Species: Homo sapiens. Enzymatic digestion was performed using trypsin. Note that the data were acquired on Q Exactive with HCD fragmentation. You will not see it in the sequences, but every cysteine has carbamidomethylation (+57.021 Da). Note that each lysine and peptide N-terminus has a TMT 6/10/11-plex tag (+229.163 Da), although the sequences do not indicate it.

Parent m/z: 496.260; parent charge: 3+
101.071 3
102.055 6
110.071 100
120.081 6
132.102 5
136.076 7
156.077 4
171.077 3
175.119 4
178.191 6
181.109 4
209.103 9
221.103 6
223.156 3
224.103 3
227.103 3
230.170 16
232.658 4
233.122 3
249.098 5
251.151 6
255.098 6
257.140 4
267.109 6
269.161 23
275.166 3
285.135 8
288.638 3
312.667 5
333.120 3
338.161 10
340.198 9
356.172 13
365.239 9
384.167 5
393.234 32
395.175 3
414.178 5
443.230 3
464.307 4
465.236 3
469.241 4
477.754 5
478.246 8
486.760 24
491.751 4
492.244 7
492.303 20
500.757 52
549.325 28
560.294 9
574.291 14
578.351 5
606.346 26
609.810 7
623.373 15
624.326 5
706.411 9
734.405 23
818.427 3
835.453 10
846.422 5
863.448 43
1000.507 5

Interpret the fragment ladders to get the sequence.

With a charge of 3+, the precursor at m/z 496.260 amounts to 1485.758 Da as a neutral molecule.

y ions in order from the C-terminus, measured from water plus a proton (19.018):
y1 132.102: +113.084 = L/I
y2 269.161: +137.059 = H
y3 340.198: +71.037 = A
y5 624.326: +284.128 = possibly F + H
Difference between MH+ and the last y ion: 862.44 = a gap (residues unknown)

b ions in order from the N-terminus, measured from a proton (1.007):
b1 393.234: +392.227 = Y with the terminal +229.16
b2 492.303: +99.069 = V
b3 549.325: +57.022 = G
b4 606.346: +57.021 = G
b5 734.405: +128.059 = Q
b6 863.448: +129.043 = E
b7 1000.507: +137.059 = H

b 1000.507 plus y 340.198 differs from the neutral mass plus two protons by 147.07 = F

The peptide matched here is YVGGQEHFAHL; its mass is calculated as 1485.757 Da. The ladders do not distinguish L from I.

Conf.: 0.99
Identified fragments: Imm-Q at 101.071 | Imm-E at 102.055 | Imm-H at 110.071 | Imm-F at 120.081 | y1 at 132.102 | Imm-Y at 136.076 | int AH-CO at 181.109 | int AH at 209.103 | cleaved tag at 230.170 | int EH-H2O at 249.098 | y2-H2O at 251.151 | int HF-CO at 257.140 | int EH at 267.109 | y2 at 269.161 | int HF at 285.135 | y5²⁺ at 312.667 | y3 at 340.198 | int HFA at 356.172 | a1 at 365.239 | b1 at 393.234 | int EHF at 414.178 | a2 at 464.307 | b7-H2O²⁺ at 491.751 | b7-NH3²⁺ at 492.244 | b2 at 492.303 | b7²⁺ at 500.757 | b3 at 549.325 | b8²⁺ at 574.291 | a4 at 578.351 | b4 at 606.346 | b9²⁺ at 609.810 | y5 at 624.326 | a5 at 706.411 | b5 at 734.405 | a6 at 835.453 | b6-NH3 at 846.422 | b6 at 863.448 | b7 at 1000.507